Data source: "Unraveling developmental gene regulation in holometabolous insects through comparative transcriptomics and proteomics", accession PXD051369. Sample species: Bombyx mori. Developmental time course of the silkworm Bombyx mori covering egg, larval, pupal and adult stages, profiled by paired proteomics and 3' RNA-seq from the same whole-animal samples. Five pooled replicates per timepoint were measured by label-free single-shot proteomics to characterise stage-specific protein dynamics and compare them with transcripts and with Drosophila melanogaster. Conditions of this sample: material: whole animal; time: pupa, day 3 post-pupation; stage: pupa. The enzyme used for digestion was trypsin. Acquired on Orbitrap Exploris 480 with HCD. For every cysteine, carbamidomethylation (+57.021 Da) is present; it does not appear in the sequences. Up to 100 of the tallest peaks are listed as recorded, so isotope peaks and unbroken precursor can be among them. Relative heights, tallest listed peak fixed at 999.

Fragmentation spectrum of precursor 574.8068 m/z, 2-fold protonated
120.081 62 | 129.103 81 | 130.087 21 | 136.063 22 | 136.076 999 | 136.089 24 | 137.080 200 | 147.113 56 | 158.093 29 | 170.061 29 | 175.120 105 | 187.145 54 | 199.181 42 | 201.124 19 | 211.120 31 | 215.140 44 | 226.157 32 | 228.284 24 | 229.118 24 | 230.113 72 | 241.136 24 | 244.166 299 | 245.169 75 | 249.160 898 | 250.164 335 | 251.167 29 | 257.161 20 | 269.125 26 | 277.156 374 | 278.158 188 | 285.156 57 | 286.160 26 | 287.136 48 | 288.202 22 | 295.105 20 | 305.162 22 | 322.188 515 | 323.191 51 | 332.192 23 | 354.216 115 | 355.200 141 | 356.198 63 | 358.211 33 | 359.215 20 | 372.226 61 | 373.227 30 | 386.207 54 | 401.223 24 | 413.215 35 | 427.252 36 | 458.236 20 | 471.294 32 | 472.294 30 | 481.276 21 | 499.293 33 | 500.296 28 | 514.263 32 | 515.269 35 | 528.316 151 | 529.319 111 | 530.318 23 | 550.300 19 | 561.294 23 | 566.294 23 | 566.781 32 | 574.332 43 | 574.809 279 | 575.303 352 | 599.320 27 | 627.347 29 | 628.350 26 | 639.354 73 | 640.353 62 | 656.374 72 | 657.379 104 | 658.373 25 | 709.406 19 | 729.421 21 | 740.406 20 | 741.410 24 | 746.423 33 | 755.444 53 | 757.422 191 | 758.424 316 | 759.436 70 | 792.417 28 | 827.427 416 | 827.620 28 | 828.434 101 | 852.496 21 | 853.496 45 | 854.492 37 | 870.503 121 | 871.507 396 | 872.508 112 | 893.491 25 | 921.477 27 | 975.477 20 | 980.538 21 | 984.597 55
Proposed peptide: AREELIDFR
Confidence: 0.99
PTMs: none; Formula: C50H81N15O16; Theoretical neutral mass: 1147.5986 Da; Precursor mass error: +0.4 ppm; Share of listed intensity explained: 18%; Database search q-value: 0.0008; Precursor neutral mass: 1147.599 Da; Residues whose order the peaks leave open: A1-R2, I6-D7
Matched peaks: y1 175.120 | y2 322.188 | y4 550.300 | y5++ 332.192 | y6 792.417 | y7 921.477 | b5 599.320 | b7 827.427 | y1-NH3 158.093 | y2-NH3 305.162 | b2-NH3 211.120 | prec-NH3++ 566.294 | prec++ 574.809 | F immonium 120.081 | y2 isotope 323.191 | b7 isotope 828.434
Likely also present: YLLTQGVQPK/2 at m/z 573.83, with y1 147.113 | y2 244.166 | b2 277.156 | y3 372.226 | y4 471.294 | y5 528.316 | y6 656.374 | y7 757.422 | y8 870.503